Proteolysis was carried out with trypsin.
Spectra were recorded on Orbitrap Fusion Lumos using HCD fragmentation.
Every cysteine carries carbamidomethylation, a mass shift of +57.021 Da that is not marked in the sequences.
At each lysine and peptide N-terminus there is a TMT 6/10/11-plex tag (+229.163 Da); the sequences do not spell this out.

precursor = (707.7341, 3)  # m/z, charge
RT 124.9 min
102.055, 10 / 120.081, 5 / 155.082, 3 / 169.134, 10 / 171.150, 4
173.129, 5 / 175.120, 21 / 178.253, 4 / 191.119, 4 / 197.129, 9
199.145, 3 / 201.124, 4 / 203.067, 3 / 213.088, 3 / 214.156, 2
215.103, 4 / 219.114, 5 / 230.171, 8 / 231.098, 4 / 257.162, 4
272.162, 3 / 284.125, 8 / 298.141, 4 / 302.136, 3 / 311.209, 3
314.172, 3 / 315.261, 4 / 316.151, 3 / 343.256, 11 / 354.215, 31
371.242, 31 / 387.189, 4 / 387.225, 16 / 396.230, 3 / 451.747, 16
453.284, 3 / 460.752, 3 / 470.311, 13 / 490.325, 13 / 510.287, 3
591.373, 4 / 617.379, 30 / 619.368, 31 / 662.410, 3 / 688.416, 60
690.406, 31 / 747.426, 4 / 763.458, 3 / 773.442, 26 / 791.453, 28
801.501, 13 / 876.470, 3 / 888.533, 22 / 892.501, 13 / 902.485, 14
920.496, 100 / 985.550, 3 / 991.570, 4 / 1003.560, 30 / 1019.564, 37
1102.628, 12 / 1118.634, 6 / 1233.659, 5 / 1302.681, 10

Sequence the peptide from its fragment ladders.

The neutral mass calculated from the precursor m/z 707.7341 and charge 3+ is 2120.180 Da.

With water plus a proton (19.018) as the starting point, the y ladder from the C-terminus reads:
y1 175.120: +156.102 = R
y3 371.242: +196.122 = perhaps P + V (order unknown)
y4 470.311: +99.069 = V
y5 617.379: +147.068 = F
y6 688.416: +71.037 = A
y7 801.501: +113.085 = L/I
y8 888.533: +87.032 = S
y9 1003.560: +115.027 = D
y10 1102.628: +99.068 = V
Interval from the last y ion to the full peptide (MH+): 1018.56 = a gap, not read here

The b-ion series, read from the N-terminus, with a start of 1.007 (one proton):
b1 343.256: +342.249 = L/I with the terminal +229.16
b2 490.325: +147.069 = F
b3 619.368: +129.043 = E
b4 690.406: +71.038 = A
b5 791.453: +101.047 = T
b6 920.496: +129.043 = E
b7 1019.564: +99.068 = V
b8 1118.634: +99.070 = V
b9 1233.659: +115.025 = D

From these steps alone: LFEATEVVDSLAFV{196.122}R. Each L may be isoleucine.

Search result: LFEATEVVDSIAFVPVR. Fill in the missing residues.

PV accounts for the 196.122 gap (calc. 196.121).
Total: 2120.172 Da calculated, 2120.180 Da from the precursor.

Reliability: 0.99
Assignments: 102.055 [immonium E] | 120.081 [immonium F] | 169.134 [internal VP-CO] | 171.150 [internal VV-CO] | 173.129 [internal SI-CO] | 175.120 [y1] | 191.119 [internal AF-CO] | 197.129 [internal VP] | 199.145 [internal VV] | 201.124 [internal SI] | 203.067 [internal DS] | 213.088 [internal TE-H2O] | 215.103 [internal VD] | 219.114 [internal AF] | 230.171 [whole tag] | 231.098 [internal TE] | 257.162 [y2-NH3] | 272.162 [internal SIA] | 284.125 [internal EAT-H2O] | 298.141 [internal DSI-H2O] | 302.136 [internal EAT] | 314.172 [internal VVD] | 315.261 [a1] | 316.151 [internal DSI] | 343.256 [b1] | 354.215 [y3-NH3] | 371.242 [y3] | 387.189 [internal DSIA] | 453.284 [y4-NH3] | 470.311 [y4] | 490.325 [b2] | 591.373 [a3] | 617.379 [y5] | 619.368 [b3] | 662.410 [a4] | 688.416 [y6] | 690.406 [b4] | 763.458 [a5] | 773.442 [b5-H2O] | 791.453 [b5] | 801.501 [y7] | 888.533 [y8] | 892.501 [a6] | 902.485 [b6-H2O] | 920.496 [b6] | 985.550 [y9-H2O] | 991.570 [a7] | 1003.560 [y9] | 1019.564 [b7] | 1102.628 [y10] | 1118.634 [b8] | 1233.659 [b9] | 1302.681 [b10-H2O]